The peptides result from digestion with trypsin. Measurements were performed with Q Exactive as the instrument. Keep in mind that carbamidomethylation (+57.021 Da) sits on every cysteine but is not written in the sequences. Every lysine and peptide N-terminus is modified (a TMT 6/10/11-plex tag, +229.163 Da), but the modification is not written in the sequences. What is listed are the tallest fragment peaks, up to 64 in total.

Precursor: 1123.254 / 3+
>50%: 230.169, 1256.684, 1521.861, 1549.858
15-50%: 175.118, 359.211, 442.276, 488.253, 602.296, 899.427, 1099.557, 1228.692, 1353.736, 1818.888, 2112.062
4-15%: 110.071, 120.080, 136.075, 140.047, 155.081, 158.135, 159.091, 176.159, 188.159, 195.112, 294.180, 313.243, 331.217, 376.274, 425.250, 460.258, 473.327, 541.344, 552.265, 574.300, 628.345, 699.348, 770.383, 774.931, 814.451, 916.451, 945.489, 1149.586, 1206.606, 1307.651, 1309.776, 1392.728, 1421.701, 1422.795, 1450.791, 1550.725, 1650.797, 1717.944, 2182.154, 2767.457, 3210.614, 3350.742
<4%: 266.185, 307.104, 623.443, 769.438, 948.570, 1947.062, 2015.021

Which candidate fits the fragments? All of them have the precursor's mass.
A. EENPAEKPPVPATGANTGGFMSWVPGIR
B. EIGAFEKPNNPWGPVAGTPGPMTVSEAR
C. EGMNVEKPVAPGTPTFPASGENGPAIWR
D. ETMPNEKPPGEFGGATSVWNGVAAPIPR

The answer is A.

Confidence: 99%
Fragment assignments:
b_7	1256.684
tag ion	230.169
b_10	1549.858
a_10	1521.861
y_18	1818.888
b_8	1353.736
y_4	442.276
b_3	602.296
y_21	2112.062
b_2	488.253
y_1	175.118
b_6	899.427
b_1	359.211
a_7	1228.692
y_4-NH3	425.250
y_11	1206.606
a_1	331.217
int(PPV)	294.180
a_9	1422.795
b_5	770.383
y_7	814.451
y_16	1650.797
b_12	1717.944
y_12	1307.651
immonium W	159.091
y_5	541.344
y_13	1421.701
a_3	574.300
immonium F	120.080
a_2	460.258
y_10	1149.586
int(PG)	155.081
int(PP)	195.112
b_4	699.348
b_9	1450.791
y_8	945.489
y_20	2015.021
b_15	1947.062